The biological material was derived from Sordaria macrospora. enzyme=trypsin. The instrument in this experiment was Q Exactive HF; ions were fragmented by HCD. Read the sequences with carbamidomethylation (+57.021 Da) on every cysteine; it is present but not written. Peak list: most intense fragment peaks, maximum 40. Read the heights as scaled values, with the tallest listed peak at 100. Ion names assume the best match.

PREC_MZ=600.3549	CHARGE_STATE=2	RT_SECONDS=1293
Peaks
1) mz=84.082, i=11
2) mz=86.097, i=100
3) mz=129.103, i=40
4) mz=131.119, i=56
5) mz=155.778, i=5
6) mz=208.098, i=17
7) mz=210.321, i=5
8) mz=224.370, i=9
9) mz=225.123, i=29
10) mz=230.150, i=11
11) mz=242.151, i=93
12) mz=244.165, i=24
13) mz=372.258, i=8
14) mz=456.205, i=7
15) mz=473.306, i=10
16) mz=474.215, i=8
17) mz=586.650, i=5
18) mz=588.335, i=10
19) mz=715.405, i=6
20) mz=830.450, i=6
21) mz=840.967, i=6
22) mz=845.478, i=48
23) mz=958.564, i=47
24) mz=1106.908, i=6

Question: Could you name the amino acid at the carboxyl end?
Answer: K, lysine.

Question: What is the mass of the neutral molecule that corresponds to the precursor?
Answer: In daltons, 1198.695, from (m/z − 1.00728) × 2.

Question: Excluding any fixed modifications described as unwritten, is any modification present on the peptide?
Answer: Nope.

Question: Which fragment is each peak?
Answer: 84.082 = immonium K-NH3, 86.097 = immonium L/I, 129.103 = y1-H2O, 225.123 = b2-NH3, 230.150 = int(TK), 242.151 = b2, 244.165 = y2, 372.258 = y3, 473.306 = y4, 588.335 = y5, 845.478 = y8, 958.564 = y9

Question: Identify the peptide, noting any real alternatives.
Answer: LQIGSLDTKPK 0.99

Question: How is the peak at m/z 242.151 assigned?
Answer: For m/z 242.151, the assignment is b2: the first 2 residues (LQ), charge 1+.

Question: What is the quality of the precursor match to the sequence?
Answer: The calculated m/z is 600.3533, so the error is +2.6 ppm.